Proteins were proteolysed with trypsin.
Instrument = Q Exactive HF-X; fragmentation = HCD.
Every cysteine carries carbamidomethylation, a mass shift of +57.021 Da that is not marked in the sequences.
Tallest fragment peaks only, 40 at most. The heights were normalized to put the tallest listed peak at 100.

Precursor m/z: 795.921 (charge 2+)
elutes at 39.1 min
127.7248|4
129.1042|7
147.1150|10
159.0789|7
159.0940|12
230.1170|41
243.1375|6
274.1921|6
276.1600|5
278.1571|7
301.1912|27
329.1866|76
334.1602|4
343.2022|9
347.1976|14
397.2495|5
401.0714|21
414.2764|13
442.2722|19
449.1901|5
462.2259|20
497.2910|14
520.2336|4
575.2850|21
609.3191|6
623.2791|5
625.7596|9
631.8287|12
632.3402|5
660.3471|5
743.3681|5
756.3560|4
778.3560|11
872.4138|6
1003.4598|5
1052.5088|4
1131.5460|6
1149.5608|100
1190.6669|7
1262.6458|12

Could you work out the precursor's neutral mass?
Take the m/z, subtract 1.00728, multiply what remains by 2, and you get 1589.827 Da.

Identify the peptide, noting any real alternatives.
TGAVIPSDKVTDEMK (0.99)

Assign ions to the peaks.
y1: 147.1150
y2: 278.1571
y5: 623.2791
y9: 1052.5088
y10: 1149.5608
y10²⁺: 575.2850
y11: 1262.6458
y11²⁺: 631.8287
b2: 159.0789
b3: 230.1170
b4: 329.1866
b5: 442.2722
y1-H2O: 129.1042
y10-H2O: 1131.5460
a4: 301.1912
a5: 414.2764
int DKV: 343.2022
int VIPS: 397.2495

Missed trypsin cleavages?
Missed cleavage count: 1; located after K9.